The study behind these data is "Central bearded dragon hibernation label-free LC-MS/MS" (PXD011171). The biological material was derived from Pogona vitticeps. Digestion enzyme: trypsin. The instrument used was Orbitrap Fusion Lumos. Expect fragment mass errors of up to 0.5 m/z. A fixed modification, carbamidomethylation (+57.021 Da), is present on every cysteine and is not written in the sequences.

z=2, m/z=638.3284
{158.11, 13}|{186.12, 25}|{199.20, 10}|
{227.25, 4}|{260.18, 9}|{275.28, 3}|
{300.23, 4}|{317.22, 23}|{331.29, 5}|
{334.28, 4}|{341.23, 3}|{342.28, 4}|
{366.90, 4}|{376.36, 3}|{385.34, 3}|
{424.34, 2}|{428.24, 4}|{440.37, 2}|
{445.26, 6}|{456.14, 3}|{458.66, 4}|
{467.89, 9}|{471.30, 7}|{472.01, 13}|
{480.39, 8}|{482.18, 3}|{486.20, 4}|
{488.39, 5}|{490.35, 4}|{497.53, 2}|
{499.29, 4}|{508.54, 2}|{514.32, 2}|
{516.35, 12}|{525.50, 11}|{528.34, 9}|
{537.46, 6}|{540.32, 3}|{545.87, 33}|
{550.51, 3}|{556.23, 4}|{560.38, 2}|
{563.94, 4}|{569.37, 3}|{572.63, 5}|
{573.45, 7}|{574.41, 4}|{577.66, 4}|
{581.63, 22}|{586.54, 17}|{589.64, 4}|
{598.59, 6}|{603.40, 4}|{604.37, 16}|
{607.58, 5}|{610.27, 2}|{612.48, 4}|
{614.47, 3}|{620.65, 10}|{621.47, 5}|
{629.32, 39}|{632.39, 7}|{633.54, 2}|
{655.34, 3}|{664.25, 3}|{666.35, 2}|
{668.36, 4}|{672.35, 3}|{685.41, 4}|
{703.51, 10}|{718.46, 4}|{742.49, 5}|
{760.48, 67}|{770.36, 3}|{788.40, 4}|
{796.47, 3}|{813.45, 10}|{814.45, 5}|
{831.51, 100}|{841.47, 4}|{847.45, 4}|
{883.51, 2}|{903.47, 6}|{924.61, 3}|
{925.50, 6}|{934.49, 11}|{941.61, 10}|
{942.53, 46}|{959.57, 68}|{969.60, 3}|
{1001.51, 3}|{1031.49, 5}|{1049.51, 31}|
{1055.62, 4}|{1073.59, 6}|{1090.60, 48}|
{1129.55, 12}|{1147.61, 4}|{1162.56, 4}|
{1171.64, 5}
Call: NAMQAGVNNTKK
How sure: very strong
Mods: none
Formula: C51H90N18O18S
Mass error: +1.7 ppm
Matched intensity: 63%
Organism: Pogona vitticeps
Precursor neutral mass: 1274.642 Da
Order not fixed by the main ion series: none
Annotation: {"275.28": "y2", "376.36": "y3", "490.35": "y4", "604.37": "y5", "703.51": "y6", "760.48": "y7", "831.51": "y8", "959.57": "y9", "1090.60": "y10", "545.87": "y10²⁺", "581.63": "y11²⁺", "186.12": "b2", "317.22": "b3", "445.26": "b4", "516.35": "b5", "672.35": "b7", "1001.51": "b10", "1129.55": "b11", "685.41": "y6-H2O", "742.49": "y7-H2O", "813.45": "y8-H2O", "941.61": "y9-H2O", "942.53": "y9-NH3", "1073.59": "y10-NH3", "300.23": "b3-NH3", "428.24": "b4-NH3", "499.29": "b5-NH3", "556.23": "b6-NH3", "655.34": "b7-NH3", "883.51": "b9-NH3", "158.11": "a2", "629.32": "prec-H2O²⁺"}